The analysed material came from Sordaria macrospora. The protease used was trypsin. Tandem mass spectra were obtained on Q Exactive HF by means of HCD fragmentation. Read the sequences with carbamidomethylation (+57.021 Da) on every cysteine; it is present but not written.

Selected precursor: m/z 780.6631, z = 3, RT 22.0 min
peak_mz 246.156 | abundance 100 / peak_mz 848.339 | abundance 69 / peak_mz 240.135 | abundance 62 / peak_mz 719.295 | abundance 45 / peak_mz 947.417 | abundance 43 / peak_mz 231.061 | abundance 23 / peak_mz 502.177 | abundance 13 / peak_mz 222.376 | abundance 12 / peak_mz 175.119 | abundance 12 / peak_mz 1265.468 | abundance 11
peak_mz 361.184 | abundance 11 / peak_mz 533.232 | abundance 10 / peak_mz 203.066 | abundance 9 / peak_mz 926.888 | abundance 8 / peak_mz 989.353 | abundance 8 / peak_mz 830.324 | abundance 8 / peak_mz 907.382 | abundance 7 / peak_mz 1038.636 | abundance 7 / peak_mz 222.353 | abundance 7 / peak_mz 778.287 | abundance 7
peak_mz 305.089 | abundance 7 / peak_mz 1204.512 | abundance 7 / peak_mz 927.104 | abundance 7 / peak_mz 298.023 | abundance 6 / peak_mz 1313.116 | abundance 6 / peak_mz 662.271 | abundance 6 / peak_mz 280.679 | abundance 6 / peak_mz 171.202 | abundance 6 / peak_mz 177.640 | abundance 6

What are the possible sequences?
DDEKPSSDDFEKVEGEGDDAR
Confidence in the match: 99%
Alternative assignments: nothing close

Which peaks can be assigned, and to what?
175.119: y1
246.156: y2
361.184: y3
533.232: y5
662.271: y6
719.295: y7
848.339: y8
947.417: y9
926.888: y17^2+
231.061: b2
989.353: b9
1265.468: b11
830.324: y8-H2O
203.066: a2
502.177: int PSSDD

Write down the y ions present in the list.
y1, y2, y3, y5, y6, y7, y8, y9 and y17.

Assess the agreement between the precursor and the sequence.
theoretical_mz=780.6631; error=+0.1 ppm.

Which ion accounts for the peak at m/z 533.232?
m/z 533.232 = y5; the last 5 residues (GDDAR), charge 1+.